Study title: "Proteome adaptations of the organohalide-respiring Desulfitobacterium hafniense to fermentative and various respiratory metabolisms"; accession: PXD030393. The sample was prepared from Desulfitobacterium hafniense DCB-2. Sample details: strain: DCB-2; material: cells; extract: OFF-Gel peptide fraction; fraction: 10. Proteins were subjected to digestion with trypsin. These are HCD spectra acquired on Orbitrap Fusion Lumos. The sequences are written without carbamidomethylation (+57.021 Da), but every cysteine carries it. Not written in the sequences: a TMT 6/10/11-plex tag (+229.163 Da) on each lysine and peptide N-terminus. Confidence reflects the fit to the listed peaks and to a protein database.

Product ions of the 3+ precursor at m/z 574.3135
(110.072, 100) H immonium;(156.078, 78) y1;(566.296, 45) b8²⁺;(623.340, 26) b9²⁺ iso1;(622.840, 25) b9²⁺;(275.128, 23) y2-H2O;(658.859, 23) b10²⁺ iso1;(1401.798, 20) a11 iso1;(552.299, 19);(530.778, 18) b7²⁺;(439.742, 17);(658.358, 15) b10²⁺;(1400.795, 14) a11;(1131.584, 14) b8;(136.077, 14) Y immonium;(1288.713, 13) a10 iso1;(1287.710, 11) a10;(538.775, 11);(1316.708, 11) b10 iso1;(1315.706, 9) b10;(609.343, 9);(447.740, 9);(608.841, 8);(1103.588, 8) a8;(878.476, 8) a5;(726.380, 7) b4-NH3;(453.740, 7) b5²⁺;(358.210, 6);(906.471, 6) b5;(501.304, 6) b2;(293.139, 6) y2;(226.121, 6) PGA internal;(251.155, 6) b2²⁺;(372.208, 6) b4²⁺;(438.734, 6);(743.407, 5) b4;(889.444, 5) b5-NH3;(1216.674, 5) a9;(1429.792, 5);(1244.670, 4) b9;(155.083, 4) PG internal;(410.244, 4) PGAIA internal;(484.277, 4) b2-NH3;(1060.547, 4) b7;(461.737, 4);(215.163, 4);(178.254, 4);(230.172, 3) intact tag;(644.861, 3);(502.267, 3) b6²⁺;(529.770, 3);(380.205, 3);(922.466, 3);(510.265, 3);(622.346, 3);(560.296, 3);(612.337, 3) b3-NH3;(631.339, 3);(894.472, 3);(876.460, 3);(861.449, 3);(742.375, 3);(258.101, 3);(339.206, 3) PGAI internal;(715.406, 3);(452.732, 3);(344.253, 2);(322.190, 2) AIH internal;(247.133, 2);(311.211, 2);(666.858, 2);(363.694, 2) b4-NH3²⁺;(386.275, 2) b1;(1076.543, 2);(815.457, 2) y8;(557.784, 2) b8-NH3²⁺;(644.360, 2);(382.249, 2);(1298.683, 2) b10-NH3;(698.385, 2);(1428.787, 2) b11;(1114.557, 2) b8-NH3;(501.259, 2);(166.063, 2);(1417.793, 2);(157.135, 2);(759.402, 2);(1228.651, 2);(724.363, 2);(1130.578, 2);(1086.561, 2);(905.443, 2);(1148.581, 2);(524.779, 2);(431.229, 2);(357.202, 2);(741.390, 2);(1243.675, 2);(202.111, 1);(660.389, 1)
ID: RDQNYPGAIAIHH
Confidence: 99%
PTMs: only the fixed ones
Theoretical neutral mass: 1719.9008 Da
Error: +10.4 ppm
Bonds covered: 11 of 12
Source protein: Protease 1 (P15636)
Residues: 342-354
Species: Achromobacter lyticus
Precursor neutral mass: 1719.919 Da